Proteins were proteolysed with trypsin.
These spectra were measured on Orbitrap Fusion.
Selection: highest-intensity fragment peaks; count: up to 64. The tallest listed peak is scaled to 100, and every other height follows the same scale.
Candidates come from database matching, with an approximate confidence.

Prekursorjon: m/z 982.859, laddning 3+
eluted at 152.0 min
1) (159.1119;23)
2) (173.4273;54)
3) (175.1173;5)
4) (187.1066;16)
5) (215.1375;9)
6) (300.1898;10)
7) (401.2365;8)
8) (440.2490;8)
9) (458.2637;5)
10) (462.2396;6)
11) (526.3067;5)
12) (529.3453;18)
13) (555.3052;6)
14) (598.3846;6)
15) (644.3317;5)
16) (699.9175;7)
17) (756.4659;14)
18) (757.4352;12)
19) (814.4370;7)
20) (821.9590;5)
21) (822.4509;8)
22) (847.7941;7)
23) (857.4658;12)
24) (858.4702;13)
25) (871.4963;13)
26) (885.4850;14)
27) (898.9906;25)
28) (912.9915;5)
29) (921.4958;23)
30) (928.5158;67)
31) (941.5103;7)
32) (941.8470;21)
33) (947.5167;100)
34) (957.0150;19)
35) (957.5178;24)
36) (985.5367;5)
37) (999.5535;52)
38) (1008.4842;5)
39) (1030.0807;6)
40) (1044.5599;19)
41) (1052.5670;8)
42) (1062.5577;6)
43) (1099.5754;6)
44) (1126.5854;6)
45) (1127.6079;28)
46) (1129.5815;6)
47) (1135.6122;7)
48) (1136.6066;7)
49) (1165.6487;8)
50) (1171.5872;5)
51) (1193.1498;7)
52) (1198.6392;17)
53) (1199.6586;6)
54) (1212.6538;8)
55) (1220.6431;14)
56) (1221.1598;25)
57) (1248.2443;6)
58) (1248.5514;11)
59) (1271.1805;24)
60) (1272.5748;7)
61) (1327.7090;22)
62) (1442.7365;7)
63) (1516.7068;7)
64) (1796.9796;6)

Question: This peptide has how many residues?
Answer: Residue count: 27.

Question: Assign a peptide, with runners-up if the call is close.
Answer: SVITGIEM(ox)FRKLLDEAQAGDNIGALLR [confident, 99%]

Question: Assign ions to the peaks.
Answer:
* 928.52 = y9
* 999.55 = y10
* 1127.61 = y11
* 898.99 = y17(2+)
* 159.11 = a2
* 529.35 = y5
* 1198.64 = y12
* 187.11 = b2
* 756.47 = y7
* 871.50 = y8
* 300.19 = b3
* 401.24 = b4
* 440.25 = b5-18
* 1796.98 = y17
* 555.31 = y11-18(2+)
* 458.26 = b5
* 175.12 = y1

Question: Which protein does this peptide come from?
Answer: Elongation factor Tu (tuf, A0A3E2VS70, Enterocloster citroniae), residues 257 to 283.

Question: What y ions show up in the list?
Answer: y1, y5, y7, y8, y9, y10, y11, y12 and y17.

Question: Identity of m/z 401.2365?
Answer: The peak at m/z 401.2365 is b4: the first 4 residues (SVIT), charge 1+.

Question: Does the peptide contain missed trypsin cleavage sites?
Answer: 2 skipped, after R10 and K11.